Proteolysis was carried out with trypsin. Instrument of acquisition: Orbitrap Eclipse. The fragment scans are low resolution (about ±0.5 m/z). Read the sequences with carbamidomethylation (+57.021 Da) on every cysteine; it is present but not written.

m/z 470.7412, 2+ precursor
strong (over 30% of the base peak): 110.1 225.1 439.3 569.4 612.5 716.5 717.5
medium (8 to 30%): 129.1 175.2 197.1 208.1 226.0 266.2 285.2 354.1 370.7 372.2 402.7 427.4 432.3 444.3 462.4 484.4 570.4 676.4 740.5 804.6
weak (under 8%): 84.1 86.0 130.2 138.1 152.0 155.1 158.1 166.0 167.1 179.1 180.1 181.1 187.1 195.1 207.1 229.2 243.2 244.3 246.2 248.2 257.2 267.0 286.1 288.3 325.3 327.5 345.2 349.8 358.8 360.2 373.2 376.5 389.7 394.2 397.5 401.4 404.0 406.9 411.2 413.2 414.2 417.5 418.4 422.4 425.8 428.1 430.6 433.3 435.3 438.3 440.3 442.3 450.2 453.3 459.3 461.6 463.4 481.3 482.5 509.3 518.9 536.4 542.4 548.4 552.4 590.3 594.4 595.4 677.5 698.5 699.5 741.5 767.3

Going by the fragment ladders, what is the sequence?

Given a precursor m/z of 470.7412 and a charge of 2+, the neutral mass equals 939.468 Da.

For the y series, read from the C-terminus and start from water plus a proton (19.018):
y1 175.2: +156.2 = R
y2 246.2: +71.0 = A
y3 345.2: +99.0 = V
y4 432.3: +87.1 = S
y5 569.4: +137.1 = H
y6 716.5: +147.1 = F
From the last y ion to the intact peptide (MH+): 224.0 = a gap that could be H + S

Beginning at a proton (1.007), read the b ions from the N-terminus:
b2 225.1: +224.1 = a gap that could be H + S
b3 372.2: +147.1 = F
b4 509.3: +137.1 = H

Partial sequence: <224.1>FHSVAR.

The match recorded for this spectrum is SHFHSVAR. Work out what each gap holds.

- SH: calculated 224.091, observed 224.1
Total: 939.467 Da calculated, 939.468 Da from the precursor.

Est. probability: 0.99
Fragment matches: 110.1 -> immonium H; 175.2 -> y1; 197.1 -> a2; 225.1 -> b2; 229.2 -> y2-NH3; 246.2 -> y2; 285.2 -> y5++; 345.2 -> y3; 354.1 -> b3-H2O; 372.2 -> b3; 373.2 -> b3 isotope; 427.4 -> y7++; 432.3 -> y4; 433.3 -> y4 isotope; 509.3 -> b4; 569.4 -> y5; 570.4 -> y5 isotope; 716.5 -> y6; 717.5 -> y6 isotope